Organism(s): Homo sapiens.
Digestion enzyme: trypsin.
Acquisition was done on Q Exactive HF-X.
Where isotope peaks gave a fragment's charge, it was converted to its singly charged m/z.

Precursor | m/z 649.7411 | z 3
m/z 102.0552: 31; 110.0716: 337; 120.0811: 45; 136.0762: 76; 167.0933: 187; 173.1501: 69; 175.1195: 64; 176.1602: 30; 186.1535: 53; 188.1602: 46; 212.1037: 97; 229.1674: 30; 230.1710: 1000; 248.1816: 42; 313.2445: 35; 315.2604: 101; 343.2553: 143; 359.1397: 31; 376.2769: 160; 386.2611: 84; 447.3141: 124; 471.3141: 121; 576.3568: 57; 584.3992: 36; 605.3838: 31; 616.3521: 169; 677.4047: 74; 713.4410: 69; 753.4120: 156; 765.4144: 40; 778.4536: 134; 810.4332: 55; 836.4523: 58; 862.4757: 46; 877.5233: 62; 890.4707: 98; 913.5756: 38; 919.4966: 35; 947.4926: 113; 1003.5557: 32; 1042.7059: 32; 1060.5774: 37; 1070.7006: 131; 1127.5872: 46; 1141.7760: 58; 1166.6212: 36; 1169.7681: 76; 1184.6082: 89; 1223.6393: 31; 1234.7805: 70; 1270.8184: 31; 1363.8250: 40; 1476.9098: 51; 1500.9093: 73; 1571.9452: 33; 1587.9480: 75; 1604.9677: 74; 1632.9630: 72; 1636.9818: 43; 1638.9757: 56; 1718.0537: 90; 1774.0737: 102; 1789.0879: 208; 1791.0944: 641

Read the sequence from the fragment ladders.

Neutral precursor mass: 1946.201 Da, from m/z 649.7411 at charge 3+.

We read the y series from the C-terminus, starting from water plus a proton (19.018):
y1 376.2769: +357.2591 = K(+229.16)
y2 447.3141: +71.0372 = A
y3 576.3568: +129.0427 = E
y4 677.4047: +101.0479 = T
y5 778.4536: +101.0489 = T
y6 877.5233: +99.0697 = V
y7 1234.7805: +357.2572 = K(+229.16)
y8 1363.8250: +129.0445 = E
y9 1476.9098: +113.0848 = L/I
y10 1604.9677: +128.0579 = Q
How far from the last y ion to MH+? 342.24 = L/I with the terminal +229.16

The b series goes from the N-terminus, and its starting value is a proton (1.007):
b1 343.2553: +342.2480 = L/I with the terminal +229.16
b2 471.3141: +128.0588 = Q
b3 584.3992: +113.0851 = L/I
b4 713.4410: +129.0418 = E
b5 1070.7006: +357.2596 = K(+229.16)
b6 1169.7681: +99.0675 = V
b7 1270.8184: +101.0503 = T
b9 1500.9093: +230.0909 = a gap that fits E + T, or M + V (order open)
b10 1571.9452: +71.0359 = A
Gap between the last b ion and the whole peptide (MH+, less water): 357.25 = K(+229.16)

The matched peptide reads (+229.16)-LQLEK(+229.16)VTTEAK(+229.16) and has a calculated mass of 1946.202 Da. The ladders do not distinguish L from I.

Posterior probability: 99%
Interpreted peaks: [(102.0552, "immonium E"), (230.1710, "cleaved tag"), (315.2604, "a1"), (343.2553, "b1"), (376.2769, "y1"), (447.3141, "y2"), (471.3141, "b2"), (576.3568, "y3"), (584.3992, "b3"), (677.4047, "y4"), (713.4410, "b4"), (778.4536, "y5"), (877.5233, "y6"), (1042.7059, "a5"), (1070.7006, "b5"), (1141.7760, "a6"), (1169.7681, "b6"), (1234.7805, "y7"), (1270.8184, "b7"), (1363.8250, "y8"), (1476.9098, "y9"), (1500.9093, "b9"), (1571.9452, "b10"), (1587.9480, "y10-NH3"), (1604.9677, "y10")]